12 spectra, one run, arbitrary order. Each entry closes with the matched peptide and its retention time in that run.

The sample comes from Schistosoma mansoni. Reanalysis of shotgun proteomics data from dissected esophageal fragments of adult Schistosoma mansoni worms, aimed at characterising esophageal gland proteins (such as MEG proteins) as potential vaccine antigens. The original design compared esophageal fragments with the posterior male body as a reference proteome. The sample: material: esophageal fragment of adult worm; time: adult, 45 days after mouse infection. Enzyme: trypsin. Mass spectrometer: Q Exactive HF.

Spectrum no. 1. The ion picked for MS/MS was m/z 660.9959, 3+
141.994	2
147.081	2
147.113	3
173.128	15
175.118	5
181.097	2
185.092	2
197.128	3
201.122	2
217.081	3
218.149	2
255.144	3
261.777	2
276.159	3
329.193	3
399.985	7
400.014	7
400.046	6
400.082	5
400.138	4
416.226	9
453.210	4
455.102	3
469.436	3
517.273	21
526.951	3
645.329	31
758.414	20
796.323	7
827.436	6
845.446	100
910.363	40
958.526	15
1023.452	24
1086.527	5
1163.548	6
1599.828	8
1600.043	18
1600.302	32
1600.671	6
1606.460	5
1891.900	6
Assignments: 175.12 -> y1, 329.19 -> y3, 416.23 -> y4, 517.27 -> y5, 645.33 -> y6, 758.41 -> y7, 845.45 -> y8, 958.53 -> y9, 217.08 -> b2, 453.21 -> b4, 796.32 -> b7, 910.36 -> b8, 1023.45 -> b9, 255.14 -> y2-NH3, 827.44 -> y8-H2O, 173.13 -> int(IS-CO), 201.12 -> int(IS)
Ranking:
* TDVHNNDNLISLQTSGPR: high
Retention time: 41.9 min

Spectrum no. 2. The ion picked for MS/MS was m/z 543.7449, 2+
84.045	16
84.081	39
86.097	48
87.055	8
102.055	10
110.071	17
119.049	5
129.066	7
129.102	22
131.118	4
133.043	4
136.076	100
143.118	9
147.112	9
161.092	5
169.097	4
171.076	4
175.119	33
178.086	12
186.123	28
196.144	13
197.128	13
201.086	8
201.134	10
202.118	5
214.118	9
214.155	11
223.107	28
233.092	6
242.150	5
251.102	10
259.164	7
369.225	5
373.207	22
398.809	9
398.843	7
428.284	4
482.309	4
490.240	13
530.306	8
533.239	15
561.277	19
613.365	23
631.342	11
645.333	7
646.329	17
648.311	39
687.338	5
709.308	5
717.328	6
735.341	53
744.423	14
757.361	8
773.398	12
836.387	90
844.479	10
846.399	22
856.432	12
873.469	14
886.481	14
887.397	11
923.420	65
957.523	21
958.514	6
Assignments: 175.12 -> y1, 490.24 -> y3, 561.28 -> y4, 648.31 -> y5, 735.34 -> y6, 836.39 -> y7, 923.42 -> y8, 251.10 -> b2, 717.33 -> y6-H2O, 233.09 -> b2-H2O, 223.11 -> a2, 84.05 -> imm. E-H2O, 102.06 -> imm. E, 136.08 -> imm. Y
Ranking:
* YSTSSAWER: high
Further peaks fit a co-eluting peptide: KALC(+57.02)PLVER, charge 2, m/z 543.31; its peaks: 613.37 -> y5, 773.40 -> y6, 886.48 -> y7, 957.52 -> y8
Retention time: 31.9 min

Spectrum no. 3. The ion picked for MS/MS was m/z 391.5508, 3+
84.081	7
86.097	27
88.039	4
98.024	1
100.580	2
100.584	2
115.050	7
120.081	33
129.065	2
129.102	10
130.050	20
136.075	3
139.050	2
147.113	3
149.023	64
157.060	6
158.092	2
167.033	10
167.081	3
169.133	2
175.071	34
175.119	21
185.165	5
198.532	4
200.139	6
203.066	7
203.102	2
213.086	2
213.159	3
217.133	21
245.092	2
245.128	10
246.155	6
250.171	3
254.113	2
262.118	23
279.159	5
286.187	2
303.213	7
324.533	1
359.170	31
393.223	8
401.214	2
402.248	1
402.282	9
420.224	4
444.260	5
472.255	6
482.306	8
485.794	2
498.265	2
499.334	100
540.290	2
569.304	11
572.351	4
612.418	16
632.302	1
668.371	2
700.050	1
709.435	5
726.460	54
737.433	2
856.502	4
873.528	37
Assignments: 175.12 -> y1, 303.21 -> y2, 402.28 -> y3, 499.33 -> y4, 250.17 -> y4++, 612.42 -> y5, 726.46 -> y6, 873.53 -> y7, 485.79 -> y8++, 203.07 -> b2, 158.09 -> y1-NH3, 286.19 -> y2-NH3, 482.31 -> y4-NH3, 709.44 -> y6-NH3, 856.50 -> y7-NH3, 88.04 -> a1, 175.07 -> a2, 217.13 -> int(PF-CO), 245.13 -> int(PF), 262.12 -> int(FN), 359.17 -> int(PFN), 472.26 -> int(PFNI), 569.30 -> int(PFNIP), 668.37 -> int(PFNIPV), 84.08 -> imm. K-NH3, 86.10 -> imm. L/I, 120.08 -> imm. F
Ranking:
* DSPFNIPVKR: high
Retention time: 43.3 min

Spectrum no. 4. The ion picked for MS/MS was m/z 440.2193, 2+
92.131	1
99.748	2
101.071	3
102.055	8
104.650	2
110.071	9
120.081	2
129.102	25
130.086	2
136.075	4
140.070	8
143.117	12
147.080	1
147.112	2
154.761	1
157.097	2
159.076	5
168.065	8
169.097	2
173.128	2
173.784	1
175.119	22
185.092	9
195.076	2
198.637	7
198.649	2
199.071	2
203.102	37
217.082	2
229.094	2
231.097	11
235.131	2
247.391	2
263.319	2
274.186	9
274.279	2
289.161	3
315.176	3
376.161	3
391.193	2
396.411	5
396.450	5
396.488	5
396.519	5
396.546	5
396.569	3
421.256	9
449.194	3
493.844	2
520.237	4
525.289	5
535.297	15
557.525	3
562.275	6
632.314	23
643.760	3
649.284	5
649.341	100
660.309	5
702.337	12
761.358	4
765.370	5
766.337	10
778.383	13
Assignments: 175.12 -> y1, 274.19 -> y2, 421.26 -> y3, 535.30 -> y4, 649.34 -> y5, 778.38 -> y6, 231.10 -> b2, 632.31 -> y5-NH3, 761.36 -> y6-NH3, 203.10 -> a2, 229.09 -> int(NN), 376.16 -> int(NNF), 102.06 -> imm. E, 120.08 -> imm. F
Ranking:
* TENNFVR: high
Retention time: 24.1 min

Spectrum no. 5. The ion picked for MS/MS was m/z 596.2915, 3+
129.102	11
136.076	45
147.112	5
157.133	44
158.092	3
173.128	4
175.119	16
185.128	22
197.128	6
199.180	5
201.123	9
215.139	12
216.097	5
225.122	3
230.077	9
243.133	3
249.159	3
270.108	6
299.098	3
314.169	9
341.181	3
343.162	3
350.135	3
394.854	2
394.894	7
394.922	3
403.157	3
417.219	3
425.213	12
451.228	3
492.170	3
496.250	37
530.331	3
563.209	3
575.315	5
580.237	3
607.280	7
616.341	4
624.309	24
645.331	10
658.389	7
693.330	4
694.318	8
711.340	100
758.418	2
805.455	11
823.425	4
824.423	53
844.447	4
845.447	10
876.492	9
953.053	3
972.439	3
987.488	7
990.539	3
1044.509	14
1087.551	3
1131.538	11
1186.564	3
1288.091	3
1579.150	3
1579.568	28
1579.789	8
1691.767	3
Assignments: 175.12 -> y1, 425.21 -> y3, 496.25 -> y4, 624.31 -> y5, 711.34 -> y6, 824.42 -> y7, 987.49 -> y8, 1044.51 -> y9, 1131.54 -> y10, 185.13 -> b2, 314.17 -> b3, 158.09 -> y1-NH3, 607.28 -> y5-NH3, 693.33 -> y6-H2O, 694.32 -> y6-NH3, 157.13 -> a2, 173.13 -> int(IS-CO), 201.12 -> int(IS), 215.14 -> int(IE-CO), 216.10 -> int(SQ), 225.12 -> int(IE-H2O), 230.08 -> int(DN), 243.13 -> int(IE), 343.16 -> int(IDN), 136.08 -> imm. Y
Ranking:
* AIEIDNSGYISQASYR: high
Retention time: 51.8 min

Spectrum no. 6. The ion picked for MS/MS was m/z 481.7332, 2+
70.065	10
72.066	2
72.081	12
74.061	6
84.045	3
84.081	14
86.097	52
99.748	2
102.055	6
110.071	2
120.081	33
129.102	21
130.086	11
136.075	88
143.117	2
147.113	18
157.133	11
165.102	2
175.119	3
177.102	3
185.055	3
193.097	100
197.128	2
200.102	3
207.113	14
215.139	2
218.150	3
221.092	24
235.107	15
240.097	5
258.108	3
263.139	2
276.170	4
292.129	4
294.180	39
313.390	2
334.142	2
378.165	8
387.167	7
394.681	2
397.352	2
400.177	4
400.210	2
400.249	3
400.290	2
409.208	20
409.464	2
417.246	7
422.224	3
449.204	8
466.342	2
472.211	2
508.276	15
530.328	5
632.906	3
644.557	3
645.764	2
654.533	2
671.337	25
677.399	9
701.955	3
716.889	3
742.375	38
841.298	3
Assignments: 147.11 -> y1, 294.18 -> y2, 409.21 -> y3, 508.28 -> y4, 671.34 -> y5, 742.38 -> y6, 221.09 -> b2, 292.13 -> b3, 129.10 -> y1-H2O, 130.09 -> y1-NH3, 276.17 -> y2-H2O, 193.10 -> a2, 207.11 -> int(YA-CO), 235.11 -> int(YA), 263.14 -> int(YV), 378.17 -> int(YVD), 449.20 -> int(AYVD), 72.08 -> imm. V, 84.08 -> imm. K-NH3, 120.08 -> imm. F, 136.08 -> imm. Y
Ranking:
* GYAYVDFK: high
Retention time: 44.9 min

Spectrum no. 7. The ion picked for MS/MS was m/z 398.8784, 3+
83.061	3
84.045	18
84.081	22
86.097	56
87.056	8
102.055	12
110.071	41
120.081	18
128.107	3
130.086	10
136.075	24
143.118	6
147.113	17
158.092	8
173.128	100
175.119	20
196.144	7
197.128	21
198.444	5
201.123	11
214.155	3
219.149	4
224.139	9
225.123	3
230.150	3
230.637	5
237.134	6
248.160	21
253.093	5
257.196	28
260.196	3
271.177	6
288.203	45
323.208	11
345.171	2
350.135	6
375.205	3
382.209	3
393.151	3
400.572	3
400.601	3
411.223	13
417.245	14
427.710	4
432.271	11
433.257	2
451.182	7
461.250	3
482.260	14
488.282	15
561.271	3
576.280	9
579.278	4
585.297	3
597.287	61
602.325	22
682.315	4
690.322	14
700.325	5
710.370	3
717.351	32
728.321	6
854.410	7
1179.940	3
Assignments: 175.12 -> y1, 288.20 -> y2, 417.25 -> y3, 488.28 -> y4, 602.33 -> y5, 717.35 -> y6, 854.41 -> y7, 427.71 -> y7++, 158.09 -> y1-NH3, 271.18 -> y2-NH3, 585.30 -> y5-NH3, 700.33 -> y6-NH3, 224.14 -> b2-H2O, 225.12 -> b2-NH3, 323.21 -> b3-H2O, 461.25 -> b4-NH3, 230.64 -> b4-H2O++, 576.28 -> b5-NH3, 690.32 -> b6-NH3, 345.17 -> b6-H2O++, 214.16 -> a2, 84.05 -> imm. E-H2O, 86.10 -> imm. L/I, 87.06 -> imm. N, 102.06 -> imm. E, 110.07 -> imm. H
Ranking:
* QLVHDNAELR: high
Further peaks fit a co-eluting peptide: SLDAYTK, charge 2, m/z 399.20; its peaks: 147.11 -> y1, 201.12 -> b2, 248.16 -> y2, 411.22 -> y3, 482.26 -> y4, 597.29 -> y5, 710.37 -> y6
Retention time: 26.9 min

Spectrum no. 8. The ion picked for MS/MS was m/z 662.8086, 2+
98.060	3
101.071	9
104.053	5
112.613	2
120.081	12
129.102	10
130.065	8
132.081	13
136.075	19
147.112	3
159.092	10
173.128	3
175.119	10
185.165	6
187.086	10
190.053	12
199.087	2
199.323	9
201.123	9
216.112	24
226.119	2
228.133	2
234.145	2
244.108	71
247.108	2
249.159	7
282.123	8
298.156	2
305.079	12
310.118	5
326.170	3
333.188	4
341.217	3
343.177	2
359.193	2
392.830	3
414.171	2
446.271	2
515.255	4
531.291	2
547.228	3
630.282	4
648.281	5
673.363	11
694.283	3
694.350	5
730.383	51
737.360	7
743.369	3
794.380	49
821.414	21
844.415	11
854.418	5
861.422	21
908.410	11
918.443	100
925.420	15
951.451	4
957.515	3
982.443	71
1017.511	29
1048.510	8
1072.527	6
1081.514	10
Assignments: 175.12 -> y1, 333.19 -> y3, 446.27 -> y4, 737.36 -> y7, 794.38 -> y8, 925.42 -> y9, 982.44 -> y10, 1081.51 -> y11, 244.11 -> b2, 343.18 -> b3, 673.36 -> y7-CH4SO, 730.38 -> y8-CH4SO, 861.42 -> y9-CH4SO, 918.44 -> y10-CH4SO, 1017.51 -> y11-CH4SO, 216.11 -> a2, 104.05 -> imm. M, 159.09 -> imm. W
Ranking:
* GWVGMGGSM(+15.99)LGTR: high
Retention time: 47.9 min

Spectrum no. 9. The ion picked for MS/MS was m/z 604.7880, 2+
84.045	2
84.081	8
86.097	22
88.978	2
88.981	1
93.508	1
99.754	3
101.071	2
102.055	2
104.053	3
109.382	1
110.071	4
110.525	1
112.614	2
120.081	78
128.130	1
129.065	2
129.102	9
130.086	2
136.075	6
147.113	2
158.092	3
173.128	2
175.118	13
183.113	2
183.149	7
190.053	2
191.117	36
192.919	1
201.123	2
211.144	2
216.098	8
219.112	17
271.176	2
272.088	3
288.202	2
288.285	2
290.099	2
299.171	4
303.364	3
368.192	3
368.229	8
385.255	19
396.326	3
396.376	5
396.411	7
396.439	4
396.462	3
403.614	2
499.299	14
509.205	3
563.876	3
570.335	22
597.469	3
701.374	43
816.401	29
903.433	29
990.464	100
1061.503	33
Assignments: 175.12 -> y1, 288.20 -> y2, 385.26 -> y3, 499.30 -> y4, 570.34 -> y5, 701.37 -> y6, 816.40 -> y7, 903.43 -> y8, 990.46 -> y9, 1061.50 -> y10, 219.11 -> b2, 158.09 -> y1-NH3, 271.18 -> y2-NH3, 368.23 -> y3-NH3, 191.12 -> a2, 183.15 -> int(PI-CO), 211.14 -> int(PI), 272.09 -> int(SSD-H2O), 290.10 -> int(SSD), 86.10 -> imm. L/I, 104.05 -> imm. M, 120.08 -> imm. F
Ranking:
* FASSDMANPIR: high
Retention time: 40.7 min

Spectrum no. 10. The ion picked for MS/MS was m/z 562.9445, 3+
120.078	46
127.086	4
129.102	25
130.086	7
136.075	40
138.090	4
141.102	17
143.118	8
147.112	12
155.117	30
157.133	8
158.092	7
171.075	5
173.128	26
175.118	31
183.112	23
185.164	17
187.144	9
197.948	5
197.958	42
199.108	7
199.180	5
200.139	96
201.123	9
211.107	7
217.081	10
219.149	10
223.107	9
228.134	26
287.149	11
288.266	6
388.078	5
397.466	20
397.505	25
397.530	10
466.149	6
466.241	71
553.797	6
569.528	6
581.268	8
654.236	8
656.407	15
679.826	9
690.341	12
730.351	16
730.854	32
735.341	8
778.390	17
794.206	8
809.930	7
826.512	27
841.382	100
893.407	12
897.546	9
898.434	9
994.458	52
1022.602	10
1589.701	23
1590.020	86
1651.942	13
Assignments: 175.12 -> y1, 466.24 -> y3, 581.27 -> y4, 841.38 -> y6, 679.83 -> y10++, 730.35 -> y11++, 228.13 -> b2, 690.34 -> b6, 158.09 -> y1-NH3, 211.11 -> b2-NH3, 200.14 -> a2, 217.08 -> int(TD), 136.08 -> imm. Y
Ranking:
* NLTDVFRPYDYQR: high
Retention time: 57.9 min

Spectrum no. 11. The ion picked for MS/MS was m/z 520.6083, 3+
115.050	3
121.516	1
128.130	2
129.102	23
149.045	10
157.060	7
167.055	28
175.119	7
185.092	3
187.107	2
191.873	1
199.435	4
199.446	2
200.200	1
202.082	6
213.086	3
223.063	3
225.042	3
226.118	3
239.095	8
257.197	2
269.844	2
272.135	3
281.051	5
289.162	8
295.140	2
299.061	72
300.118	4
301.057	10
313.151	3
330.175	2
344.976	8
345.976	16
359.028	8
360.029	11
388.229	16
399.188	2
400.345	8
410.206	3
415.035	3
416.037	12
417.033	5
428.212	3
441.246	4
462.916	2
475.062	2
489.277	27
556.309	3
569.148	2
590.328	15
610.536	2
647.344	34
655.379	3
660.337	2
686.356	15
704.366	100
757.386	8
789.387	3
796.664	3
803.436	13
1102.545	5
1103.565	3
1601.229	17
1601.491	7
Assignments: 175.12 -> y1, 289.16 -> y2, 388.23 -> y3, 489.28 -> y4, 590.33 -> y5, 647.34 -> y6, 704.37 -> y7, 803.44 -> y8, 1102.55 -> y11, 202.08 -> b2, 330.18 -> b3, 757.39 -> b7, 272.14 -> y2-NH3, 686.36 -> y7-H2O, 313.15 -> b3-NH3, 441.25 -> b4-NH3, 115.05 -> int(GG), 185.09 -> int(PS), 257.20 -> int(KK), 300.12 -> int(PSD), 399.19 -> int(PSDV), 428.21 -> int(KPSD)
Ranking:
* SNKKPSDVGGTTVNR: high
Retention time: 17.9 min

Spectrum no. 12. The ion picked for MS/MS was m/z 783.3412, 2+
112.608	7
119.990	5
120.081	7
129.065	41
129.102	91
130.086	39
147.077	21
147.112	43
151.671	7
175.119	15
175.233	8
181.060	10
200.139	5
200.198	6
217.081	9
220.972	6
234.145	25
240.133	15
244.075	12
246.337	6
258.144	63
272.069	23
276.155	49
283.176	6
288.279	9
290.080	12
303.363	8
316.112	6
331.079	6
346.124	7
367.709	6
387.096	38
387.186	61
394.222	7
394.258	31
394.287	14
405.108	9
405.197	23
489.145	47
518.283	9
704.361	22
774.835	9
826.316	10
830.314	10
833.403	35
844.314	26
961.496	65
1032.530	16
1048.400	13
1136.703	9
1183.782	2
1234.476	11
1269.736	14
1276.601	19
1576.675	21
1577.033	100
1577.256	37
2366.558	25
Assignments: 147.11 -> y1, 276.16 -> y2, 405.20 -> y3, 518.28 -> y4, 704.36 -> y5, 833.40 -> y6, 961.50 -> y7, 1032.53 -> y8, 1276.60 -> y10, 290.08 -> b2, 405.11 -> b3, 1048.40 -> b8, 129.10 -> y1-H2O, 130.09 -> y1-NH3, 258.14 -> y2-H2O, 387.19 -> y3-H2O, 272.07 -> b2-H2O, 387.10 -> b3-H2O, 844.31 -> b7-H2O, 774.84 -> precursor-NH3++, 200.14 -> int(AK), 316.11 -> int(DEA)
Ranking:
* EC(+57.02)DEAKEWIEEK: high
Retention time: 39.0 min